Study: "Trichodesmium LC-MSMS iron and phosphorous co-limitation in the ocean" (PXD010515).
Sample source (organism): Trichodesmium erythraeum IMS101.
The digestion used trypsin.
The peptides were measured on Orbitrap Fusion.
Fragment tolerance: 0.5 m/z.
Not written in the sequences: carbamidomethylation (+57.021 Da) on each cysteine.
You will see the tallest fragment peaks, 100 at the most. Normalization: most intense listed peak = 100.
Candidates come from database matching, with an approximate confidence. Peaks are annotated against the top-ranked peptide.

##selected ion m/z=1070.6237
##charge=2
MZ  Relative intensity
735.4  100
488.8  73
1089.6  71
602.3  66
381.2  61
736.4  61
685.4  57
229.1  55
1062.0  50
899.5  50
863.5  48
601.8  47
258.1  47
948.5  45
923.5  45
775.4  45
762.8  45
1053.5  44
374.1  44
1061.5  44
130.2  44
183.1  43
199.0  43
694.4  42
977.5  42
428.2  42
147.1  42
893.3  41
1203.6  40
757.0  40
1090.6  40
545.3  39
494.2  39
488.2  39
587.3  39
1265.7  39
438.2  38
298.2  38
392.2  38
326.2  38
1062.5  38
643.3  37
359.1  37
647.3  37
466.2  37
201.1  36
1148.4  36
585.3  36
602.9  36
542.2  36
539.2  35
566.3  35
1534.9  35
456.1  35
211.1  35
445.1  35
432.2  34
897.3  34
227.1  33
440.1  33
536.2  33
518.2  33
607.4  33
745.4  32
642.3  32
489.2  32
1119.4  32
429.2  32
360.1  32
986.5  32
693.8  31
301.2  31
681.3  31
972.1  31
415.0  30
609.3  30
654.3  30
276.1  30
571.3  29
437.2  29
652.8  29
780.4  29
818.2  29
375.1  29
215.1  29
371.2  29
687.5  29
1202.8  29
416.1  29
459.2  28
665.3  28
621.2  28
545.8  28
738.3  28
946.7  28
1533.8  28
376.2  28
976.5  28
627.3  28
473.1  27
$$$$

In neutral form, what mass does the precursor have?
Applying (m/z − 1.00728) × 2 yields 2139.233 Da.

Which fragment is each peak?
y1 at 147.1; y3 at 381.2; y4 at 494.2; y5 at 607.4; y6 at 736.4; b4 at 466.2; b7 at 735.4; b8 at 863.5; b9 at 976.5; b10 at 1089.6; b10^2+ at 545.8; b11 at 1202.8; b14 at 1533.8; y2-H2O at 276.1; y14-H2O^2+ at 780.4; p-H2O^2+ at 1062.0; b10 M+1 at 1090.6

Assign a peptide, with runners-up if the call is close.
RPVLPGDQLILTTELLSFK
Conf.: almost certain
Runners-up: none in contention

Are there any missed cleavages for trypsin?
There are none.